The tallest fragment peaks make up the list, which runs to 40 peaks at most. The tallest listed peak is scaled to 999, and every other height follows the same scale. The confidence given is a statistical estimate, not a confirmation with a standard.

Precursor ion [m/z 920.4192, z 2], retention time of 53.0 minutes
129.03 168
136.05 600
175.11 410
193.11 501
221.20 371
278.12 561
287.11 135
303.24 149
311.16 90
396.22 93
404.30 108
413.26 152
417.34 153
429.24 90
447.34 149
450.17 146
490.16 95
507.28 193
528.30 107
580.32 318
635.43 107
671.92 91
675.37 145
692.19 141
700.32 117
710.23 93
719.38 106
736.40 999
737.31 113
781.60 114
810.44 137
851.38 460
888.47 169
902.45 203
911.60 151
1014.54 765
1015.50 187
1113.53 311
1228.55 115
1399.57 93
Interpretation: GYGYGNDVYDGVYNKR [0.99]
Precursor mass error: +0.8 ppm
Bond coverage: 13 of 15
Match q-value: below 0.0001
Observed mass: 1838.824 Da
Stretches of unproven order: G1-Y2, G11-V12
Annotated peaks:
* 136.05 = immonium Y
* 175.11 = y1
* 193.11 = a2
* 221.20 = b2
* 278.12 = b3
* 303.24 = y2
* 413.26 = a4
* 417.34 = y3
* 580.32 = y4
* 671.92 = y11^2+
* 700.32 = y12^2+
* 710.23 = b7-NH3
* 719.38 = y6-NH3
* 736.40 = y6
* 737.31 = y6 13C
* 810.44 = y14^2+
* 851.38 = y7
* 911.60 = prec-H2O^2+
* 1014.54 = y8
* 1015.50 = y8 13C
* 1113.53 = y9
* 1228.55 = y10
* 1399.57 = y12

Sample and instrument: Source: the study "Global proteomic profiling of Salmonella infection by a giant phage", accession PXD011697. Sample organism: Salmonella phage SPN3US. Sample conditions: material: cells; medium: M9CA medium with glucose. Protease for the digest: trypsin. The mass spectrometer was Orbitrap Fusion Lumos. Fragment m/z values are accurate only to about 0.5.